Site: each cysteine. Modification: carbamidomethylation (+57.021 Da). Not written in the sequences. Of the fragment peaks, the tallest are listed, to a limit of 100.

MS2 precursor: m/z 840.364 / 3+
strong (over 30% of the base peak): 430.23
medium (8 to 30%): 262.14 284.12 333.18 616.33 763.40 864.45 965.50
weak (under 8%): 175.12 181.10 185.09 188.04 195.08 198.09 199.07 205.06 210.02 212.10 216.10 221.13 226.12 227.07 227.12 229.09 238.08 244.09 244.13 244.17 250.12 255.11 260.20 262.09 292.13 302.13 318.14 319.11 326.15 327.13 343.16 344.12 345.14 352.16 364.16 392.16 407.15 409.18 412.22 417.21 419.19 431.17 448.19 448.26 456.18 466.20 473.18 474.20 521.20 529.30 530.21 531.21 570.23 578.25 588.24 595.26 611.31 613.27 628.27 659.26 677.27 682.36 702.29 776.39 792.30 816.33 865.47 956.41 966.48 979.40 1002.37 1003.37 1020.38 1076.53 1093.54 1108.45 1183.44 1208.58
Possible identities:
  GM(ox)GGPGGFDGGNYQDQTTFSVPADK 99%
PTMs: oxidation on M2
Monoisotopic mass: 2518.0707 Da
Share of listed intensity explained: 78%
Backbone bonds with an ion: 19 of 24
Protein: K Homology domain-containing protein (DPMN_150610, A0A9D4FE32)
Protein's organism: Dreissena polymorpha
Precursor neutral mass: 2518.070 Da
Fragment ions:
* 430.23 = y4
* 262.14 = y2
* 284.12 = internal PAD
* 616.33 = y6
* 864.45 = y8
* 763.40 = y7
* 965.50 = y9
* 333.18 = y3
* 474.20 = internal PGGFD
* 1020.38 = b12
* 412.22 = y4-H2O
* 529.30 = y5
* 319.11 = b4
* 244.09 = internal QD
* 1208.58 = y11
* 409.18 = b6-CH4SO
* 212.10 = internal GGP
* 205.06 = b2
* 613.27 = b8-CH4SO
* 792.30 = b9
* 677.27 = b8
* 659.26 = b8-H2O
* 292.13 = internal YQ
* 1076.53 = y10-NH3
* 244.13 = y2-H2O
* 407.15 = internal YQD
* 262.09 = b3
* 473.18 = b6
* 1183.44 = b13
* 530.21 = b7
* 466.20 = b7-CH4SO
* 327.13 = internal DQT-H2O
* 392.16 = internal GGNY
* 1003.37 = b12-NH3
* 1093.54 = y10
* 216.10 = internal QD-CO
* 255.11 = b4-CH4SO
* 1002.37 = b12-H2O
* 345.14 = internal DQT
* 352.16 = b5-CH4SO
* 521.20 = internal NYQD
* 198.09 = b3-CH4SO
* 229.09 = internal GGN
* 344.12 = internal DGGN

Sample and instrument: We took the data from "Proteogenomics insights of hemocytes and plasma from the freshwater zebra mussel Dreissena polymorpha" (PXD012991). In terms of species, the sample is from Dreissena polymorpha. The protease used was trypsin. Tandem mass spectra were obtained on Q Exactive.